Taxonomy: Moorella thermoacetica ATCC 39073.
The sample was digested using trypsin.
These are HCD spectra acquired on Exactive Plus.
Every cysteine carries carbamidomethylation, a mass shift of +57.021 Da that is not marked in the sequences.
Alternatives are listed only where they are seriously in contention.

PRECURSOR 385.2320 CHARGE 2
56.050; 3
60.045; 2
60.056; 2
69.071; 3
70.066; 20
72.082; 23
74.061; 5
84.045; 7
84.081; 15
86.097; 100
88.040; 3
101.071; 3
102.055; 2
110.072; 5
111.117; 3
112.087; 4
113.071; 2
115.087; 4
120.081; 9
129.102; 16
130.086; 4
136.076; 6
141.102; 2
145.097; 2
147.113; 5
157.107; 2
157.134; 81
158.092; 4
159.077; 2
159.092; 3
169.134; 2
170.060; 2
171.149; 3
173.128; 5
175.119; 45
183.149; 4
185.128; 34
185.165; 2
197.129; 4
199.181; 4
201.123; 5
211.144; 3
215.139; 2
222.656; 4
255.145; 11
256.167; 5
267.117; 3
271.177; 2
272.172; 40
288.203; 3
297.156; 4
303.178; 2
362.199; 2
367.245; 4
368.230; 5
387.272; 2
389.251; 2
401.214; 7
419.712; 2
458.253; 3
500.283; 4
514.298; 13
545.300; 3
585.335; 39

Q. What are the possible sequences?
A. ALALEPR
Assignment confidence: 99%
Competing matches: none close

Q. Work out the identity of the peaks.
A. 86.10 = Imm-L/I, 157.13 = a2, 175.12 = y1, 272.17 = y2, 585.34 = y5, 185.13 = b2, 70.07 = Imm-P, 514.30 = y4, 255.15 = y2-NH3, 84.05 = Imm-E-H2O, 401.21 = y3, 256.17 = b3, 158.09 = y1-NH3, 112.09 = Imm-R-NH3, 102.06 = Imm-E, 157.11 = y1-H2O

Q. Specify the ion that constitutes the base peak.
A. m/z 86.097 is identified as Imm-L/I, representing the immonium ion of leucine or isoleucine.